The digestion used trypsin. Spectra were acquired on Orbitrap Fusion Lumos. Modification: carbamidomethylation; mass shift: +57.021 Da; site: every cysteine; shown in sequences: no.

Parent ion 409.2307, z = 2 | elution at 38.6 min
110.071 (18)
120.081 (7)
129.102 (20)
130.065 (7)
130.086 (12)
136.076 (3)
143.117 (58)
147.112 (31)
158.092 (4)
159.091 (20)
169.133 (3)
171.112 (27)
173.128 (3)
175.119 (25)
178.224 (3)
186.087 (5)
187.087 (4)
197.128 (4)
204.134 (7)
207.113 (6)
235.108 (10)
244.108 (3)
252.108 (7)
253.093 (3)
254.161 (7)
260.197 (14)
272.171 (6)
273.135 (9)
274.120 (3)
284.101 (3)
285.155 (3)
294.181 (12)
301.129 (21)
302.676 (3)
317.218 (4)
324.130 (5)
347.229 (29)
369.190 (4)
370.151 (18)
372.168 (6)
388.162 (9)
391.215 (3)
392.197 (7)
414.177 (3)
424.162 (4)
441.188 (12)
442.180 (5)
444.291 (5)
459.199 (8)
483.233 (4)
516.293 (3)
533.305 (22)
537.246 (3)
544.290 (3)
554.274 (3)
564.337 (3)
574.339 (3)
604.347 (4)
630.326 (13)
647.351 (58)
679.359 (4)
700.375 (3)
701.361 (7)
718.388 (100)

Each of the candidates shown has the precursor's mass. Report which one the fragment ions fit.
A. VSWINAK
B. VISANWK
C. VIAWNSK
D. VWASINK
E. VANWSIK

Answer: E

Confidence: 99%
Identified fragments: 147.11: y1, 260.20: y2, 347.23: y3, 533.31: y4, 647.35: y5, 718.39: y6, 171.11: b2, 285.16: b3, 129.10: y1-H2O, 130.09: y1-NH3, 630.33: y5-NH3, 700.38: y6-H2O, 701.36: y6-NH3, 143.12: a2, 158.09: internal-AN-CO, 186.09: internal-AN, 273.14: internal-NW-CO, 274.12: internal-WS, 301.13: internal-NW, 370.15: internal-NWS-H2O, 372.17: internal-ANW, 388.16: internal-NWS, 459.20: internal-ANWS, 159.09: immonium W